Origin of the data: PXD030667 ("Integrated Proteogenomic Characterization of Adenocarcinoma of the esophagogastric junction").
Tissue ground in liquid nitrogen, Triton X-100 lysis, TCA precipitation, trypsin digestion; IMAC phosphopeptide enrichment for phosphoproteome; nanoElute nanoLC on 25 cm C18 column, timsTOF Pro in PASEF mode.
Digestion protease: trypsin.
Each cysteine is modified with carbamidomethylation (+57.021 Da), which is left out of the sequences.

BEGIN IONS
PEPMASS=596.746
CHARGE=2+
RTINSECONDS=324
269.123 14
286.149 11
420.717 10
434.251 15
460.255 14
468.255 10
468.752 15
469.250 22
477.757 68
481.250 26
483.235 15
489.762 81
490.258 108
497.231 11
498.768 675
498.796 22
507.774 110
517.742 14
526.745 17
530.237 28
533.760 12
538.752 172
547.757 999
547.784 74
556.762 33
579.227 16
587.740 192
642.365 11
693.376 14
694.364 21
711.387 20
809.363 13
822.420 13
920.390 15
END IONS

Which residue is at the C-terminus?
The residue is arginine (R).

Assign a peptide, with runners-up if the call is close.
ERS[Phospho]LS[Phospho]RER - 99%

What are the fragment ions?
460.255 y3+ | 286.149 b2+ | 642.365 y5-H3PO4+ | 809.363 y6-H3PO4+ | 483.235 y7-H3PO4++ | 269.123 b2-NH3+ | 468.255 b4-H3PO4+ | 920.390 b7-H3PO4+ | 547.757 precursor-H3PO4++ | 587.740 precursor-H2O++

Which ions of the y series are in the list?
y3.